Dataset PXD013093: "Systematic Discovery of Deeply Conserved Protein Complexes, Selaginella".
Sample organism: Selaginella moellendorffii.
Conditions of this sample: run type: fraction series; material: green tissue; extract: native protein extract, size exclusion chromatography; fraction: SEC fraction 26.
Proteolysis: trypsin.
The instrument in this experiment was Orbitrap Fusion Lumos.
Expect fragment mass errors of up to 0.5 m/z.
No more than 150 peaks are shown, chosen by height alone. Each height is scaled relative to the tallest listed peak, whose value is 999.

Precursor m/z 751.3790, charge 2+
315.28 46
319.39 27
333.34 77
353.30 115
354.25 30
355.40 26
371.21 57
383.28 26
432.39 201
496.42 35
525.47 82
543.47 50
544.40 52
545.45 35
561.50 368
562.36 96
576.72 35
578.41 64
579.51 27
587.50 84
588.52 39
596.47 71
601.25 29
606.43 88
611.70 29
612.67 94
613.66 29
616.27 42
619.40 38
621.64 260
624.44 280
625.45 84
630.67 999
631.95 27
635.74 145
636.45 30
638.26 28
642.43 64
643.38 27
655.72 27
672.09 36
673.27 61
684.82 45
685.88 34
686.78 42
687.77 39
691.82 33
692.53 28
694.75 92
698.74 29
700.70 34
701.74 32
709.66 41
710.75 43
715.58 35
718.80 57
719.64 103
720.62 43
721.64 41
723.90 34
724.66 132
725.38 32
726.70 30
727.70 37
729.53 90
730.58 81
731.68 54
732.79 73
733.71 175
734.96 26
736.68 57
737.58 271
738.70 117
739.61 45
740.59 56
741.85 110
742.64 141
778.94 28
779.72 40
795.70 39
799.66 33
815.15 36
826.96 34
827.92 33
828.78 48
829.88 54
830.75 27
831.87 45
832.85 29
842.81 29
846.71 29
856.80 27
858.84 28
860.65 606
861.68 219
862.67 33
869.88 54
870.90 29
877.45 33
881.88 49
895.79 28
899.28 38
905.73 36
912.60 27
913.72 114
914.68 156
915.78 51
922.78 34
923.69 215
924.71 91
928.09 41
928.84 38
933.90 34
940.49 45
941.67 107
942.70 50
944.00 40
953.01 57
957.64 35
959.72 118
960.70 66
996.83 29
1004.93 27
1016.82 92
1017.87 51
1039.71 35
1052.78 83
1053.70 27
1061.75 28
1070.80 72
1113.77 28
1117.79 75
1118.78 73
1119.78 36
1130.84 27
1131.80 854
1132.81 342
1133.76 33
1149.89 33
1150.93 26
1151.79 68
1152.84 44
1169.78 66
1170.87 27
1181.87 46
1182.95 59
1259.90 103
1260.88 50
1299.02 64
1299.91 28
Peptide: EIQN[Deamidated]GVLWEVEGK (confidence 98%)
Error: -1.7 ppm | Explained intensity: 54% | Cleavages seen: 8 of 12 | From protein: TCTP domain-containing protein (SELMODRAFT_161252, D8SHD6) | Residues: 22-34 | Measured neutral mass: 1500.743 Da | Order not shown by the fragments: E1-I2, L7-W8, E11-K13
What each peak is: 333.34: y3; 353.30: b3-H2O; 432.39: y4; 525.47: b5-H2O; 544.40: y5-NH3; 561.50: y5; 562.36: y5 isotope; 621.64: y11-H2O^2+; 624.44: b6-H2O; 630.67: y11^2+; 642.43: b6; 643.38: b6 isotope; 729.53: y6-H2O; 737.58: b7-H2O; 738.70: b7-H2O isotope; 742.64: p-H2O^2+; 860.65: y7; 861.68: y7 isotope; 923.69: b8-H2O; 924.71: b8-H2O isotope; 941.67: b8; 959.72: y8; 960.70: y8 isotope; 1016.82: y9; 1017.87: y9 isotope; 1113.77: y10-H2O; 1131.80: y10; 1132.81: y10 isotope; 1151.79: b10-H2O; 1152.84: b10-H2O isotope; 1169.78: b10; 1170.87: b10 isotope; 1259.90: y11; 1260.88: y11 isotope